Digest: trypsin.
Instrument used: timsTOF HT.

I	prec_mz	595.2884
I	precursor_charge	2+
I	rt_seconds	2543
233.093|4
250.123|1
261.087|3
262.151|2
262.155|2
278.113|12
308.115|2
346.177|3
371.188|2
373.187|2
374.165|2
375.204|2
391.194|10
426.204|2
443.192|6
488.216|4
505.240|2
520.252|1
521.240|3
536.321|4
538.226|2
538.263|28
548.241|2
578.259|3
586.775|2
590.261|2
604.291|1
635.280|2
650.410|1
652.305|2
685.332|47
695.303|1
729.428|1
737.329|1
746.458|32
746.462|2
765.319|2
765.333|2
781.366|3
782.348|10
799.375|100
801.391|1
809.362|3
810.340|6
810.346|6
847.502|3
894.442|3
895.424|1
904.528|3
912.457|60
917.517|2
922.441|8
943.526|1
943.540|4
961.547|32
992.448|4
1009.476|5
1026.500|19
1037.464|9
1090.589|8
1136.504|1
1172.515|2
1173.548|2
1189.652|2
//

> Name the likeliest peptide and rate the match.
1. YNINFFESR: confident, 99%

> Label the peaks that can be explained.
- 261.087: b2-NH3
- 262.151: y2
- 278.113: b2
- 373.187: b3-H2O
- 375.204: int INF
- 391.194: b3
- 488.216: b4-NH3
- 505.240: b4
- 520.252: y4-H2O
- 521.240: y4-NH3
- 538.226: int NFFE
- 538.263: y4
- 586.775: prec-NH3(2+)
- 635.280: b5-NH3
- 652.305: b5
- 685.332: y5
- 781.366: b6-H2O
- 782.348: b6-NH3
- 799.375: b6
- 894.442: y7-H2O
- 895.424: y7-NH3
- 912.457: y7
- 1009.476: y8-NH3
- 1026.500: y8

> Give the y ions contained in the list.
y2, y4, y5, y7 and y8.

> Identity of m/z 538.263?
The ion y4 gives the peak at m/z 538.263; it corresponds to the last 4 residues (FESR), charge 1+.

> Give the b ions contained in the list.
b2, b3, b4, b5 and b6.